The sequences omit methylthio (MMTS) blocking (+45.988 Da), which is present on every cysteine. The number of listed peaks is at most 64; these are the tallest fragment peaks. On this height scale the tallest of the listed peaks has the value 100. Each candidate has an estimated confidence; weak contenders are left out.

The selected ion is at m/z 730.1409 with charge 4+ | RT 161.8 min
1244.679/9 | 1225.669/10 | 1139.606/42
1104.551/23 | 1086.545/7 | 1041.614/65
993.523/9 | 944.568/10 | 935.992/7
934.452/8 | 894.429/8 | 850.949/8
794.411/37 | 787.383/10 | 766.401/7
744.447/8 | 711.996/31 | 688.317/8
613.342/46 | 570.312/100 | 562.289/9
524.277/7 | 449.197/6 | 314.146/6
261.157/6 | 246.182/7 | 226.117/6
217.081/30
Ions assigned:
217.081 → ES internal
226.117 → b3-H2O
246.182 → y2
570.312 → y11++
688.317 → b7
787.383 → b8
794.411 → y15++
850.949 → y16++
934.452 → b9
935.992 → y18++
1086.545 → b11-H2O
1104.551 → b11
1139.606 → y11
Match: ATAESDLVFLGLIGIYDPPRNETAGAVK
ID confidence: strong
Modified residues: none
Formula: C131H209N33O42
Calculated monoisotopic mass: 2916.5233 Da
Error: +3.8 ppm
Explained intensity: 55%
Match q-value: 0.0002
Measured neutral mass: 2916.534 Da
Order not shown by the fragments: A1-L7, G14-D17, P18-A26, V27-K28

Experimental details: The biological material was derived from Saccharomyces cerevisiae. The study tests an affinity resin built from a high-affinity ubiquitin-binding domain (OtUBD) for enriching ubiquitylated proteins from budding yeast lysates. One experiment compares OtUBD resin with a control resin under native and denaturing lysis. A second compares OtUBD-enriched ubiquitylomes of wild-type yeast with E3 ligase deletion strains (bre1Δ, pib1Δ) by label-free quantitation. Experimental condition: material: whole cell lysate, affinity pulldown eluate; medium: YPD; time: mid-exponential phase. Enzyme: trypsin. Spectra from Q Exactive.